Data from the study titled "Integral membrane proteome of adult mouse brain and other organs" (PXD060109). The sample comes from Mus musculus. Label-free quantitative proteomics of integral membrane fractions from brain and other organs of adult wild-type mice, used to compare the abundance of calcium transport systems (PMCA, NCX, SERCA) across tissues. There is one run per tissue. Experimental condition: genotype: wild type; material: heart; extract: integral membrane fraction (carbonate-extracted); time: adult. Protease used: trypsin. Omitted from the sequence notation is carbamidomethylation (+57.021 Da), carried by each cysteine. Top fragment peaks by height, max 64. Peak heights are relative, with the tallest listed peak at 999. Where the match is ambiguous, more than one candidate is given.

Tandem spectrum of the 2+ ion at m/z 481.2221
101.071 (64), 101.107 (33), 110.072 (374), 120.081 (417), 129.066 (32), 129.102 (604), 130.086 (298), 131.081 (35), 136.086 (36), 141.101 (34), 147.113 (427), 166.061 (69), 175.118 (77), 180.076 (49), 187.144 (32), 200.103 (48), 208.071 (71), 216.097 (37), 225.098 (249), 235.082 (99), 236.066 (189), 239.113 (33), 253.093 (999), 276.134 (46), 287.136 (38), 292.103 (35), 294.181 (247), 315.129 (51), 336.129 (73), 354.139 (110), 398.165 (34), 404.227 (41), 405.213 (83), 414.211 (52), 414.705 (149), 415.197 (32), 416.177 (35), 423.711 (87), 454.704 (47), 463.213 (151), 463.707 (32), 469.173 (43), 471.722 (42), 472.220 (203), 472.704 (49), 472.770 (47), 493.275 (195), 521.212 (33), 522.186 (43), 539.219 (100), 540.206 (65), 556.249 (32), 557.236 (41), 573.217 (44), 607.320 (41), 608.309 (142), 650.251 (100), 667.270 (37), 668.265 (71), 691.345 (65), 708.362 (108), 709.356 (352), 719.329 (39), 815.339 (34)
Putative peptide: DHTN[Deamidated]AQFK
Confidence: 0.99
Modified residues: deamidation on N4; Intensity explained: 79%; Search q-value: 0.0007; Observed mass: 960.430 Da; Residues the ladder does not order: none
Peak labels: 147.113 y1+ | 294.181 y2+ | 493.275 y4+ | 608.309 y5+ | 709.356 y6+ | 423.711 y7++ | 253.093 b2+ | 354.139 b3+ | 469.173 b4+ | 540.206 b5+ | 668.265 b6+ | 815.339 b7+ | 129.102 y1-H2O+ | 130.086 y1-NH3+ | 404.227 y3-H2O+ | 405.213 y3-NH3+ | 691.345 y6-H2O+ | 414.705 y7-H2O++ | 415.197 y7-NH3++ | 235.082 b2-H2O+ | 336.129 b3-H2O+ | 522.186 b5-H2O+ | 650.251 b6-H2O+ | 225.098 a2+ | 472.220 parent-H2O++ | 472.704 parent-NH3++ | 200.103 int. AQ | 239.113 int. HT | 276.134 int. QF | 315.129 int. N[Deamidated]AQ | 416.177 int. TN[Deamidated]AQ | 101.071 Imm-Q | 101.107 Imm-K | 110.072 Imm-H | 120.081 Imm-F